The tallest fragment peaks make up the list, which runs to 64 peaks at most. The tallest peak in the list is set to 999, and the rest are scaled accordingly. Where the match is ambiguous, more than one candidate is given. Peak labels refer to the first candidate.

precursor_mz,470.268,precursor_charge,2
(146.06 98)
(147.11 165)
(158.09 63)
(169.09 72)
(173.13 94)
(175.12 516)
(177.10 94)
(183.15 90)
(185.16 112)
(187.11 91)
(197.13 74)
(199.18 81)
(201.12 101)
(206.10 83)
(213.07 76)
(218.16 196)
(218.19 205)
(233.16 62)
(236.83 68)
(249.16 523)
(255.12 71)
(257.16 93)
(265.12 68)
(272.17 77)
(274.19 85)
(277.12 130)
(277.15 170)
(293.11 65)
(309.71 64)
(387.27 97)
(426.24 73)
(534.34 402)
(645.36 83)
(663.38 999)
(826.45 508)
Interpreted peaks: 158.09: y1-NH3, 175.12: y1, 249.16: a2, 257.16: y2-NH3, 265.12: internal YE-CO, 274.19: y2, 277.12: internal EF, 277.15: b2, 293.11: internal YE, 387.27: y3, 534.34: y4, 663.38: y5, 826.45: y6
Match: LYEFIVR 99%
Modifications: none; Theoretical neutral mass: 938.5226 Da; Intensity explained: 64%; Species: Homo sapiens; Neutral mass: 938.521 Da

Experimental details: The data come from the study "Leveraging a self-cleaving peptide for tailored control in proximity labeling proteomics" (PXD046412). The sample analysed here came from Homo sapiens. Recorded for this sample: material: cells; extract: streptavidin pull-down of biotinylated proteins. Digested with trypsin. Acquisition instrument: Q Exactive HF. Multiply charged fragments may be listed at their singly charged m/z, since the data were charge-deconvoluted.